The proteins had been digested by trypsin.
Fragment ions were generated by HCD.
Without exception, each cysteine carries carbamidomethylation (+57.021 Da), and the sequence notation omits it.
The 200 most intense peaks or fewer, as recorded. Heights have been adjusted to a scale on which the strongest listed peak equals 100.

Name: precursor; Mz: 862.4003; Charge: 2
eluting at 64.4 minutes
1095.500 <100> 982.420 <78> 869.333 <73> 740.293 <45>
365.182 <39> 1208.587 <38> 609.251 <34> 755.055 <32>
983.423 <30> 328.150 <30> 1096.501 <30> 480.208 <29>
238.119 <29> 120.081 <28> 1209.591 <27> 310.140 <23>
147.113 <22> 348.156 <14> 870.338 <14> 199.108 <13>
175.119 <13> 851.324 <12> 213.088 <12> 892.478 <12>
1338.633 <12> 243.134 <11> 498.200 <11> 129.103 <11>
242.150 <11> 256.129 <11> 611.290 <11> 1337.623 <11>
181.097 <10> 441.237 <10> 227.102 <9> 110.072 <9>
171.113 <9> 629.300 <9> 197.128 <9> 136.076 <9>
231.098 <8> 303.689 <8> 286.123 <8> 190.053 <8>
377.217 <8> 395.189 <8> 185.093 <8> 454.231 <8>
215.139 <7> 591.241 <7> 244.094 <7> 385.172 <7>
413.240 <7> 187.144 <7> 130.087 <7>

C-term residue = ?
K, that is, lysine.

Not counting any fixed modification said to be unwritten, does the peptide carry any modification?
Yes. Mods: dioxidation on W13.

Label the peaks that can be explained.
y8 = 1095.500, y7 = 982.420, y6 = 869.333, y5 = 740.293, y2 = 365.182, y9 = 1208.587, y4 = 609.251, y7+i = 983.423, int(PTE) = 328.150, y8+i = 1096.501, y3 = 480.208, int(GPT-H2O) = 238.119, y9+i = 1209.591, int(PTE-H2O) = 310.140, y1 = 147.113, y2-NH3 = 348.156, y6+i = 870.338, int(PT) = 199.108, y6-H2O = 851.324, int(TE-H2O) = 213.088, y10+i = 1338.633, int(EL) = 243.134, b5-H2O = 498.200, y1-H2O = 129.103, int(GPT) = 256.129, b6-H2O = 611.290, y10 = 1337.623, int(PT-H2O) = 181.097, int(PTEL) = 441.237, int(PT-CO) = 171.113, b6 = 629.300, int(TE) = 231.098, b3 = 286.123, int(EL-CO) = 215.139, y4-H2O = 591.241, int(GPTE) = 385.172, y1-NH3 = 130.087

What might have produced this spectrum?
1. MGPTELLIEMEDW(diox)K (prob. 0.90)

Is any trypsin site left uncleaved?
No.

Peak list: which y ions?
y1, y2, y3, y4, y5, y6, y7, y8, y9 and y10.